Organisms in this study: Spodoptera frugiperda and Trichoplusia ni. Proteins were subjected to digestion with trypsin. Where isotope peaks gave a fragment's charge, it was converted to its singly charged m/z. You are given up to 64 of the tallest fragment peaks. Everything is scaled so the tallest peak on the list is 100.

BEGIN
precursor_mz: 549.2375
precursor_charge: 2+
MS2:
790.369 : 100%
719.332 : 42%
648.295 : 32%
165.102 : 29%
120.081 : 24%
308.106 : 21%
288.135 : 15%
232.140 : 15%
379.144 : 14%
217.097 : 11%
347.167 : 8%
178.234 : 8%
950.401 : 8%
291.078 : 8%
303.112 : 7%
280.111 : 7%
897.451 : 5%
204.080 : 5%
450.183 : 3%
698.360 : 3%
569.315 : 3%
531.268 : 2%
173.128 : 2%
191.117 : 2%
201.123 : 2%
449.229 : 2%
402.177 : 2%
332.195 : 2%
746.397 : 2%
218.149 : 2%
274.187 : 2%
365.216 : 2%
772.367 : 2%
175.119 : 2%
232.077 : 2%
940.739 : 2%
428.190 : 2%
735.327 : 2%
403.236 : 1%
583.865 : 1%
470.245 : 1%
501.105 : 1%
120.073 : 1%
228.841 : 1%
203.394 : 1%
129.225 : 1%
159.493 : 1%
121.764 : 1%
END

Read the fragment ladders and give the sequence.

The precursor ion (m/z 549.2375, charge 2+) has a neutral mass of 1096.460 Da.

y series from the C-terminal end, starting value H2O + H+ (19.018):
y1 175.119: +156.101 = R
y2 232.140: +57.021 = G
y3 347.167: +115.027 = D
y 648.295: +301.128 = an unresolved gap
y 719.332: +71.037 = A
y 790.369: +71.037 = A
y 950.401: +160.032 = C(+57.02)
Last y -> MH+ (whole peptide): 147.07 = F

Starting from a proton (1.007), the b series reads from the N-terminus:
b2 308.106: +307.099 = tentatively C(+57.02) + F, order unknown
b3 379.144: +71.038 = A
b4 450.183: +71.039 = A

Reading, N- to C-terminus: FC(cam)AA[gap 301.128]DGR (unresolved stretches are given as masses).

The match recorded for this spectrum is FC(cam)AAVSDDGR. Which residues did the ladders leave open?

- VSD: calculated 301.127, observed 301.128
Its calculated mass is 1096.461 Da, and the precursor gives 1096.460.

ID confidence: 0.99
Fragment matches:
y1	175.12
y2	232.14
y3	347.17
y6	648.30
y7	719.33
y8	790.37
y9	950.40
b2	308.11
b3	379.14
b4	450.18
a2	280.11
int C(cam)A-CO	204.08
int C(cam)A	232.08
int C(cam)AA	303.11
imm(F)	120.08